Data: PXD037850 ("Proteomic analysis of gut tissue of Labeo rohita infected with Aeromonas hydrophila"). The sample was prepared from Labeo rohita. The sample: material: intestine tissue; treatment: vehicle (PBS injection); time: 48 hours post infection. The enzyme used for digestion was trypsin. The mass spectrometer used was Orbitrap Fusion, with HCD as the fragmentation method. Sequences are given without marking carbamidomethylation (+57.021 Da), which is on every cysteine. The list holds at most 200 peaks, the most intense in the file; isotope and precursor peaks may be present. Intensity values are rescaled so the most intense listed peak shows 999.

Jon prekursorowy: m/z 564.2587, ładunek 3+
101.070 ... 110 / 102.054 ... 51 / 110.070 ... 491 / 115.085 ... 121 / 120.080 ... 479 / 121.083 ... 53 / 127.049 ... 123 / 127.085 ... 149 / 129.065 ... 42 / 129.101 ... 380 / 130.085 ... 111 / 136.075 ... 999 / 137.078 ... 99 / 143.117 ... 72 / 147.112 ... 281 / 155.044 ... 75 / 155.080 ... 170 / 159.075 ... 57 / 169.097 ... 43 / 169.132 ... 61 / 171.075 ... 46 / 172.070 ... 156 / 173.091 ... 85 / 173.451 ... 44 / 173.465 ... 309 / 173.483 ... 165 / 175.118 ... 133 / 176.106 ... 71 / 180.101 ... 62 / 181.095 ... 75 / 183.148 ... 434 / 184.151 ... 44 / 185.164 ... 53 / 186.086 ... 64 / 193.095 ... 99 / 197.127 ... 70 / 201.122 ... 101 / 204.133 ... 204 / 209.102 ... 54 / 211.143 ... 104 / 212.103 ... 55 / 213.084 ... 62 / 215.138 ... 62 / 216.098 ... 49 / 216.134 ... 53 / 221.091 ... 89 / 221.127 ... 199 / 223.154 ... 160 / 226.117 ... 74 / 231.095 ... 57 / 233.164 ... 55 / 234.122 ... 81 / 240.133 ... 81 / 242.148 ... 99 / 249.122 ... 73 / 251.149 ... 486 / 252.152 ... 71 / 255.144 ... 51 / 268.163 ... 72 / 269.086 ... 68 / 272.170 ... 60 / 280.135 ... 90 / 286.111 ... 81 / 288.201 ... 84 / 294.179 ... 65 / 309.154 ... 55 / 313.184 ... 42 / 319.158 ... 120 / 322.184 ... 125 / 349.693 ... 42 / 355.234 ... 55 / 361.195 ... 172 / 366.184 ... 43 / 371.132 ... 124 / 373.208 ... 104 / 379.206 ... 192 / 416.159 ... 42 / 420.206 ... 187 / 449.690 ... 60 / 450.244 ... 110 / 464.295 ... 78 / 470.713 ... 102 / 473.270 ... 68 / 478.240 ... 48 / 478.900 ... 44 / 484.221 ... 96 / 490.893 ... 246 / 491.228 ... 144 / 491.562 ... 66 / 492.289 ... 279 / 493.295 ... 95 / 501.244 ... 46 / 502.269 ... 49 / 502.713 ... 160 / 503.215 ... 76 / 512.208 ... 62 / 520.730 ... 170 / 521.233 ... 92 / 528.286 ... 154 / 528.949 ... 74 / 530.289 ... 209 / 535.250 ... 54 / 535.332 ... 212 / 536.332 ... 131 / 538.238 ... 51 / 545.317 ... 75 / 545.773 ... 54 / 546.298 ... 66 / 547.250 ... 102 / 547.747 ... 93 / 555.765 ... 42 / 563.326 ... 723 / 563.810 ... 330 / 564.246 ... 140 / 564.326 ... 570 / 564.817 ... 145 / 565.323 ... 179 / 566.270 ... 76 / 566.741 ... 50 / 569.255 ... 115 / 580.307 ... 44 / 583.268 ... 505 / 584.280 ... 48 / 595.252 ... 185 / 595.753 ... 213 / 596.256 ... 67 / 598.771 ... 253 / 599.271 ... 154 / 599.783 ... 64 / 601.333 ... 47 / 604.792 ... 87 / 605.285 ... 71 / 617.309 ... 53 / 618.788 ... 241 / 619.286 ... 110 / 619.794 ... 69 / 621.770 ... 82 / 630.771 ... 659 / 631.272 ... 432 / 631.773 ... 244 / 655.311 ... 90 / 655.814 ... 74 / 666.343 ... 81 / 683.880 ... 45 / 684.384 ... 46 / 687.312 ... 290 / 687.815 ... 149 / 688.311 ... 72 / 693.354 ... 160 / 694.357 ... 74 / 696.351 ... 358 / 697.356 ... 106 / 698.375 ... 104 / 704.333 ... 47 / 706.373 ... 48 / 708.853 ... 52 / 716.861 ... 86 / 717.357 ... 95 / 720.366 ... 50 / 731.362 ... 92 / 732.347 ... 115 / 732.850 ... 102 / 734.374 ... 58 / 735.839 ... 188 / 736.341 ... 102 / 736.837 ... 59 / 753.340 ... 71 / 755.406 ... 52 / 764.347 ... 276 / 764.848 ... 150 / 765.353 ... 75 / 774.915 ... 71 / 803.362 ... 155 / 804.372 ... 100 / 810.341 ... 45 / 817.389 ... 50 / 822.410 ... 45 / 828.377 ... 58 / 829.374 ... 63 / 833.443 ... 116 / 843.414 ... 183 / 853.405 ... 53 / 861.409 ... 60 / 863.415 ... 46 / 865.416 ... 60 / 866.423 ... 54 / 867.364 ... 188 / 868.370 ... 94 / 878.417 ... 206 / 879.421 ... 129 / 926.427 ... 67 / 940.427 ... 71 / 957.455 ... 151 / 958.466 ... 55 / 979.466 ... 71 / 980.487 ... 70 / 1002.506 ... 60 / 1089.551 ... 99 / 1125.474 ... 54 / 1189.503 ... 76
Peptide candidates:
- YGPIAGGAHGEDM[+15.9949]FPR - 0.99
PTMs: oxidation on M13
Molecular formula: C74H107N21O23S
Calculated mass: 1689.7569 Da
Precursor neutral mass: 1689.754 Da
Peak assignments: {"102.054": "Imm-E", "110.070": "Imm-H", "120.080": "Imm-F", "121.083": "Imm-F iso1", "136.075": "Imm-Y", "137.078": "Imm-Y iso1", "175.118": "y1", "186.086": "internal-AGG", "193.095": "a2", "221.091": "b2", "242.148": "internal-IAG", "255.144": "y2-NH3", "268.163": "internal-GPI", "272.170": "y2", "470.713": "y8-CH4SO++", "490.893": "y14+++", "491.228": "y14+++ iso1", "491.562": "y14+++ iso2", "502.713": "y8++", "503.215": "y8++ iso1", "566.270": "y4", "566.741": "y10++", "595.252": "y11++", "595.753": "y11++ iso1", "596.256": "y11++ iso2", "598.771": "y12-CH4SO++", "599.271": "y12-CH4SO++ iso1", "621.770": "y12-H2O++", "630.771": "y12++", "631.272": "y12++ iso1", "631.773": "y12++ iso2", "655.311": "y13-CH4SO++", "655.814": "y13-CH4SO++ iso1", "687.312": "y13++", "687.815": "y13++ iso1", "688.311": "y13++ iso2", "732.347": "y15-CH4SO++", "732.850": "y15-CH4SO++ iso1", "735.839": "y14++", "736.341": "y14++ iso1", "736.837": "y14++ iso2", "764.347": "y15++", "764.848": "y15++ iso1", "765.353": "y15++ iso2", "803.362": "y7-CH4SO", "804.372": "y7-CH4SO iso1", "810.341": "y6", "863.415": "b10-H2O", "867.364": "y7", "868.370": "y7 iso1", "940.427": "y8-CH4SO", "1189.503": "y11"}